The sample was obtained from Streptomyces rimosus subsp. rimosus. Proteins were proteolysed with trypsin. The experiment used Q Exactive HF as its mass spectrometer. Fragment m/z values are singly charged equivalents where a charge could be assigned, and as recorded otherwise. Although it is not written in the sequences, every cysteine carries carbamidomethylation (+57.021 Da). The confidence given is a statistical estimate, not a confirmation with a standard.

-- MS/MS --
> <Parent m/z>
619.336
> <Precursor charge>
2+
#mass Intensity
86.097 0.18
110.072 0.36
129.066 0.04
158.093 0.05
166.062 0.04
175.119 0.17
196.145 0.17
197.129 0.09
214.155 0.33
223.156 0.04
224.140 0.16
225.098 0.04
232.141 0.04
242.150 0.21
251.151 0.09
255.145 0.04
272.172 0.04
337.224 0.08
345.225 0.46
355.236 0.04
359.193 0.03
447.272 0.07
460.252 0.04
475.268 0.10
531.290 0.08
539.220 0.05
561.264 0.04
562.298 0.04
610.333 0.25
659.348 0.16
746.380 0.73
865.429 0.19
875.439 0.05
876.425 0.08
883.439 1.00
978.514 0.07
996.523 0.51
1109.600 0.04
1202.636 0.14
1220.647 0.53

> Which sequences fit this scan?
QIIHSQADIGR (confident)

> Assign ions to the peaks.
86.097 -> immonium L/I, 110.072 -> immonium H, 158.093 -> y1-NH3, 175.119 -> y1, 214.155 -> a2, 223.156 -> int(IH-CO), 224.140 -> b2-H2O, 225.098 -> int(HS), 232.141 -> y2, 242.150 -> b2, 251.151 -> int(IH), 337.224 -> b3-H2O, 345.225 -> y3, 355.236 -> b3, 460.252 -> y4, 475.268 -> b4-NH3, 531.290 -> y5, 562.298 -> b5-NH3, 610.333 -> precursor-H2O++, 659.348 -> y6, 746.380 -> y7, 865.429 -> y8-H2O, 875.439 -> b8-H2O, 876.425 -> b8-NH3, 883.439 -> y8, 978.514 -> y9-H2O, 996.523 -> y9, 1109.600 -> y10

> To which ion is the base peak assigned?
The ion y8 gives the peak at m/z 883.439; it corresponds to the last 8 residues (HSQADIGR), charge 1+.

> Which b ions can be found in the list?
b2 and b3.

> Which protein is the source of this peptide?
Adenylyltransferase/sulfurtransferase MoeZ (moeZ, A0ABY3Z0B4), residues 117 to 127.